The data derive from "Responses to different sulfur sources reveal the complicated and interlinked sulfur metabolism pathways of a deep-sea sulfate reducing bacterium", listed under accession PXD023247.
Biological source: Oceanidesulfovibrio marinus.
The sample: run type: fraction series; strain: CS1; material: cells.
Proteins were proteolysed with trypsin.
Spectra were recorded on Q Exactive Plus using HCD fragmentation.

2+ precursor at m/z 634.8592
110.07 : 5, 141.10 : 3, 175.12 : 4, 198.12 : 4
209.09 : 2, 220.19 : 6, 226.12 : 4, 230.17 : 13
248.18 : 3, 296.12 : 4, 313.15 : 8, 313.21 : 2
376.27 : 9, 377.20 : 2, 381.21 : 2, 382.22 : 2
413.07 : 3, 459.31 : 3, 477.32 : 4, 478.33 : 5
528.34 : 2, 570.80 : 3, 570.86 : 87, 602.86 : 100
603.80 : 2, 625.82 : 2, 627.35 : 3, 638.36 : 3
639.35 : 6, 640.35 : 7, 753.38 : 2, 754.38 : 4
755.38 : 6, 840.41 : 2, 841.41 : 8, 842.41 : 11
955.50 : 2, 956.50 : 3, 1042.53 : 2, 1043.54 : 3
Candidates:
1. (tmt)-M(ox)AQAVM(ox)K(tmt), 90%
Elemental formula: C48[13C]8H99N11[15N]2O15S2 | Calculated mass: 1267.7034 Da | Error: +0.3 ppm | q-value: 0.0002 | Measured neutral mass: 1267.704 Da | Residues the ladder does not order: A2-M6
Annotation: 230.17 [whole tag], 376.27 [y1], 377.20 [b1], 459.31 [y2-CH4SO], 602.86 [parent-CH4SO++]